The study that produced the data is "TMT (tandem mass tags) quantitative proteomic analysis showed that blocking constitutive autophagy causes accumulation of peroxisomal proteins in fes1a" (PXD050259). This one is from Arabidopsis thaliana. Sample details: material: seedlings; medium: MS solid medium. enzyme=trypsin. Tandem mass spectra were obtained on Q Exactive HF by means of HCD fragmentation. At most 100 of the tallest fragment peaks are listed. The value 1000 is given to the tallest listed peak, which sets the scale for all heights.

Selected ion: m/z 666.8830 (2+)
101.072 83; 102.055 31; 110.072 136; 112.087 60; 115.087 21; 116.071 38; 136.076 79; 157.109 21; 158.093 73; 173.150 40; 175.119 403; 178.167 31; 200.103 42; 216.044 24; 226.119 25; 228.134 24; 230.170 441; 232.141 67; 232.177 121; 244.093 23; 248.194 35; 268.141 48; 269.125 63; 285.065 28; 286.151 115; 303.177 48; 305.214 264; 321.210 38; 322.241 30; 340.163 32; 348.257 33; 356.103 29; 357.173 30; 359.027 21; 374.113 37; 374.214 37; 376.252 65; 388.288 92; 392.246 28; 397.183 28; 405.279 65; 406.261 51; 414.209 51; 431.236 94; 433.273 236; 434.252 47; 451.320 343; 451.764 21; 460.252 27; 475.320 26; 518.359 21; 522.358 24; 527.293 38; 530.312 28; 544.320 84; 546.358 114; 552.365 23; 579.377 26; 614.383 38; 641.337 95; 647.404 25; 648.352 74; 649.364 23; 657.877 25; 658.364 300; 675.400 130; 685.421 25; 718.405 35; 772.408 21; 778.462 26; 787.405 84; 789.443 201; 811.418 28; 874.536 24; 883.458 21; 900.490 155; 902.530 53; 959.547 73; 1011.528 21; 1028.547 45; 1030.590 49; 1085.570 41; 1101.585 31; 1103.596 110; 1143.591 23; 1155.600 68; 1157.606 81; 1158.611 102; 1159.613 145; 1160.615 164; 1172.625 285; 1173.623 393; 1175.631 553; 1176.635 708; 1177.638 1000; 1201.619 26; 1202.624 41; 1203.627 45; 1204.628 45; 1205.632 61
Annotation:
- 101.072: immonium Q
- 102.055: immonium E
- 112.087: immonium R-NH3
- 157.109: y1-H2O
- 158.093: y1-NH3
- 175.119: y1
- 286.151: y2-NH3
- 303.177: y2
- 305.214: whole tag
- 374.214: y3
- 405.279: a1
- 414.209: y4-NH3
- 431.236: y4
- 433.273: b1
- 518.359: a2
- 527.293: y5-NH3
- 544.320: y5
- 546.358: b2
- 641.337: y6-NH3
- 647.404: a3
- 657.877: prec-H2O^2
- 658.364: y6
- 675.400: b3
- 787.405: y7
- 789.443: b4
- 874.536: a5
- 883.458: y8-NH3
- 900.490: y8
- 902.530: b5
- 959.547: b6
- 1030.590: b7
Suggested sequence: (tmtpro)-QLENLGAQR
Probability: 99%
Not ruled out: none close
Mods: a TMTpro tag on the N-terminus; Chemical formula: C50[13C]7H98N16[15N]2O18; Theoretical neutral mass: 1331.7482 Da; Mass error: +2.4 ppm; Bonds covered: 8 of 8; Source protein: Vacuolar-sorting protein BRO1 (BRO1, F4HXZ1); Precursor neutral mass: 1331.751 Da; Residues whose order the peaks leave open: none